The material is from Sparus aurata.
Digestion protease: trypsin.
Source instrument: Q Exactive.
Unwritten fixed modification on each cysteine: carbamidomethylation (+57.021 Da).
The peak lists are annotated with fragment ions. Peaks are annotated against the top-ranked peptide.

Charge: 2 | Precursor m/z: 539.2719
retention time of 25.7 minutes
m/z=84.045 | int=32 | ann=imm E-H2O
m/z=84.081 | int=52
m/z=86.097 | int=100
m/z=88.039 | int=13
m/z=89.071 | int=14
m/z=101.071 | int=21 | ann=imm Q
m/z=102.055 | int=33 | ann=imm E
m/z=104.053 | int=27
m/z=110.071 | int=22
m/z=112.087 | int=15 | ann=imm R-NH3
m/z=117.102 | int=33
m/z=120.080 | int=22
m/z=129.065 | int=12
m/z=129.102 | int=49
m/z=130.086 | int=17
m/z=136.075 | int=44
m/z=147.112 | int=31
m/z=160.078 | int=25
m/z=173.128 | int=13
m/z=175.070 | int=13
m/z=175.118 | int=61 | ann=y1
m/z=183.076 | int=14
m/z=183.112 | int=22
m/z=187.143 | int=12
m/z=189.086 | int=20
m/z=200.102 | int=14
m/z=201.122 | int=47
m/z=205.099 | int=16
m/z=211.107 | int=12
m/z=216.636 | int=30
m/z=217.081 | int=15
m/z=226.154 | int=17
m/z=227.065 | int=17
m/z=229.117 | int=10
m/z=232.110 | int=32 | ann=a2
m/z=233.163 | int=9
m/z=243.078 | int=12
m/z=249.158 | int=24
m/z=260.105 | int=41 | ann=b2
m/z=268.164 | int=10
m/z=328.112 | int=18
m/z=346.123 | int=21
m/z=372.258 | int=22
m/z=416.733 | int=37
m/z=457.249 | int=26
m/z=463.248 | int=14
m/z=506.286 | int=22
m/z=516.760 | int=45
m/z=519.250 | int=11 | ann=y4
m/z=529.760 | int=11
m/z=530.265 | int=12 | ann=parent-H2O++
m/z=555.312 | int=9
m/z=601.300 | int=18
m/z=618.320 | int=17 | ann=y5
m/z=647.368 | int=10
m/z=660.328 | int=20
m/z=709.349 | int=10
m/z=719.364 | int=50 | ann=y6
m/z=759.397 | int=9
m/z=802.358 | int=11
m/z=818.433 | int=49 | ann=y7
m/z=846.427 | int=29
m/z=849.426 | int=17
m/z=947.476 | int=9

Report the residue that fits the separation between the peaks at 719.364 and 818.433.
The separation is 99.069, consistent with valine (V) at residue mass 99.068.

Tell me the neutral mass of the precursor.
1076.529 Da, which is the difference m/z − 1.00728 multiplied by 2.

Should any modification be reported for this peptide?
The answer is no.

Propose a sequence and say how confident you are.
VCVTVEQSR, very strong

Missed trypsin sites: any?
There are none.

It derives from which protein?
Uncharacterized protein (A0A671W979), residues 552 to 560; it is shared, with other genes numbering 19.